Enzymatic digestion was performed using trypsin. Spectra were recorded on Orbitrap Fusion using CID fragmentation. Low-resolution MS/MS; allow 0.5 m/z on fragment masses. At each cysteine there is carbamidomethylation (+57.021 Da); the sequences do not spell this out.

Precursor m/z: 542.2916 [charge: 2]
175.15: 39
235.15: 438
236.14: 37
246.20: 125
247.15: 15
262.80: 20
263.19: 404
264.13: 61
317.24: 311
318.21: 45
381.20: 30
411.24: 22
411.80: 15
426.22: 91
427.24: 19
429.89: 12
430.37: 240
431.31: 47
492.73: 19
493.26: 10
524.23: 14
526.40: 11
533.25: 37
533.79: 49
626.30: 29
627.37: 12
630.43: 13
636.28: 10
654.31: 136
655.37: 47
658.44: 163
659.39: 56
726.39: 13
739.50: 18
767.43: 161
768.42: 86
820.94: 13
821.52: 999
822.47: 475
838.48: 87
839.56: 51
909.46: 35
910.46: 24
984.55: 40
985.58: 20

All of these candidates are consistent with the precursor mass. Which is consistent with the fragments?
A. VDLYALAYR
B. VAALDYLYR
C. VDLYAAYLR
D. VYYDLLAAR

Answer: D, VYYDLLAAR. Matching the b and y ions to the spectrum gives 4 for A, 4 for B, 4 for C and 15 for D.

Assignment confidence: 0.99
Assigned peaks:
ion	m/z
y7	821.52
y7 isotope	822.47
a2	235.15
b2	263.19
y3	317.24
y4	430.37
y6	658.44
b6	767.43
b5	654.31
y2	246.20
b3	426.22
b7	838.48
b6 isotope	768.42
y6 isotope	659.39
b7 isotope	839.56
y4 isotope	431.31
b5 isotope	655.37
y8	984.55
y1	175.15
precursor-H2O++	533.25
b8	909.46
a5	626.30
b8 isotope	910.46
y7++	411.24
y8 isotope	985.58
b3 isotope	427.24